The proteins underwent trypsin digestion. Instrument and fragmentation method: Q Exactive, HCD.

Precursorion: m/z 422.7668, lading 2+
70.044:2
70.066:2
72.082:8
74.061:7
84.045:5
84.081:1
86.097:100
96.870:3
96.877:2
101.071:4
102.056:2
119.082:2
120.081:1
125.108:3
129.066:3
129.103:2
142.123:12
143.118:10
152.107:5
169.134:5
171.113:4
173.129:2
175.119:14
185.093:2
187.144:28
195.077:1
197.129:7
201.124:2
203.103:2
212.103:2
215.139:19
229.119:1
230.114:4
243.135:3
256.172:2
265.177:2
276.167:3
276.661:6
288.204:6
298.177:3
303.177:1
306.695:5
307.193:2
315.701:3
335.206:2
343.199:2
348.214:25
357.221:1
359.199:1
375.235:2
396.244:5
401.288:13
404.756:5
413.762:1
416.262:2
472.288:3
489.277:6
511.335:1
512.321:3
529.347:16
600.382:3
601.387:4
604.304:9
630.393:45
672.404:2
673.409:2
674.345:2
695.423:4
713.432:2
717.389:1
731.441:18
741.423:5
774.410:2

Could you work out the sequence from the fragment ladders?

The precursor ion (m/z 422.7668, charge 2+) has a neutral mass of 843.519 Da.

y series (read from the C-terminus; start 19.018, water plus a proton):
y1 175.119: +156.101 = R
y2 288.204: +113.085 = L/I
y3 401.288: +113.084 = L/I
y4 529.347: +128.059 = Q
y5 630.393: +101.046 = T
y6 731.441: +101.048 = T
From the final y ion to the full peptide (MH+): 113.09 = L/I

So the match is LTTQLIR, and its mass works out to 843.518 Da. Note that the steps do not separate L from I.

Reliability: very strong
Labelled peaks: 74.061: imm(T); 84.045: imm(Q-NH3); 86.097: imm(L/I); 101.071: imm(Q); 175.119: y1; 185.093: int(TT-H2O); 187.144: a2; 197.129: b2-H2O; 203.103: int(TT); 212.103: int(TQ-H2O); 215.139: b2; 230.114: int(TQ); 265.177: y4^2; 288.204: y2; 298.177: b3-H2O; 306.695: y5-H2O^2; 315.701: y5^2; 343.199: int(TQL); 357.221: y6-H2O^2; 401.288: y3; 413.762: p-H2O^2; 511.335: y4-H2O; 512.321: y4-NH3; 529.347: y4; 630.393: y5; 713.432: y6-H2O; 731.441: y6